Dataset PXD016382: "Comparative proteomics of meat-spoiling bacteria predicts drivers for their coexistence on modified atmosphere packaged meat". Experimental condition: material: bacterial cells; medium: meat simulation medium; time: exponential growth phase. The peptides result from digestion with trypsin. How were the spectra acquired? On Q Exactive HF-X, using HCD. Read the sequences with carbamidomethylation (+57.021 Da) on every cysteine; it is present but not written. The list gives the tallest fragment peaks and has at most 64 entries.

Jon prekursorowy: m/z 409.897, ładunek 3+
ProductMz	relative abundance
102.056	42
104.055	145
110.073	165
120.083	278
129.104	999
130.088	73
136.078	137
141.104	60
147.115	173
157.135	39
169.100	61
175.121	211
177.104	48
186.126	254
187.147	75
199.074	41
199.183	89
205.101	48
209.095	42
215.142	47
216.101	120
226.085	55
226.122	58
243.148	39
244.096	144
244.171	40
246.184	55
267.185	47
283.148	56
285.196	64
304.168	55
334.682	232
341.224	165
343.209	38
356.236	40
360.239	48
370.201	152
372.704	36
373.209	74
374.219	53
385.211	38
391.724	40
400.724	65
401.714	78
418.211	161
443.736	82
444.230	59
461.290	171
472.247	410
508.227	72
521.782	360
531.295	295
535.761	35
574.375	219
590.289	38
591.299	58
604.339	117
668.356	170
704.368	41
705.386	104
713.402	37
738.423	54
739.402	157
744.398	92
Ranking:
  GKVGFAHLQDR [favoured, 70%]
  GKVGFAHIQDR [outside chance, 30%]
Fragment ions (best match):
- 175.121: y1
- 418.211: y3
- 531.295: y4
- 668.356: y5
- 334.682: y5²⁺
- 739.402: y6
- 370.201: y6²⁺
- 443.736: y7²⁺
- 472.247: y8²⁺
- 521.782: y9²⁺
- 186.126: b2
- 285.196: b3
- 169.100: b2-NH3
- 267.185: b3-H2O
- 304.168: int VGF
- 110.073: imm(H)
- 120.083: imm(F)